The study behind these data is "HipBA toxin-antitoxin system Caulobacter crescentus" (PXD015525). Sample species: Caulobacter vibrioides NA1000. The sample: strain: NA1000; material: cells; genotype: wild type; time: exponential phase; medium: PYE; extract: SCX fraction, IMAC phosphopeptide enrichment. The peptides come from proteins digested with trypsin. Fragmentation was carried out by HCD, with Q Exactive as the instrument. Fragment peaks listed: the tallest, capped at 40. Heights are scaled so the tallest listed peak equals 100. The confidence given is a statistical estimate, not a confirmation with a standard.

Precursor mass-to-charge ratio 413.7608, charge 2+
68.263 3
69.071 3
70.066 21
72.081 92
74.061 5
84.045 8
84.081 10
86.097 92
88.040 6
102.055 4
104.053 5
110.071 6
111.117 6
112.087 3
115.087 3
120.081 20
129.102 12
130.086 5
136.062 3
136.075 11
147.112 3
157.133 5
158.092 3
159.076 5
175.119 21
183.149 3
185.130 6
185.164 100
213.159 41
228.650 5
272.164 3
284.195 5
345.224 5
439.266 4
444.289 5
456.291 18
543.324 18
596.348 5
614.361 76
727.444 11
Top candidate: VLASPLAR [99%]
Modified residues: none | Monoisotopic mass: 825.5072 Da | Intensity explained: 81% | Bonds covered: 5 of 7 | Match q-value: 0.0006 | Source protein: Acetyltransferase component of pyruvate dehydrogenase complex (CCNA_01803, A0A0H3C893) | Protein positions: 124-131 | Organism: Caulobacter vibrioides | Residues the ladder does not order: P5-A7
Fragment ions: 175.119 y1 | 456.291 y4 | 228.650 y4++ | 543.324 y5 | 272.164 y5++ | 614.361 y6 | 727.444 y7 | 213.159 b2 | 284.195 b3 | 158.092 y1-NH3 | 439.266 y4-NH3 | 596.348 y6-H2O | 185.164 a2 | 157.133 LA-CO internal | 159.076 AS internal | 185.130 LA internal | 70.066 imm. P | 72.081 imm. V | 86.097 imm. L/I | 112.087 imm. R-NH3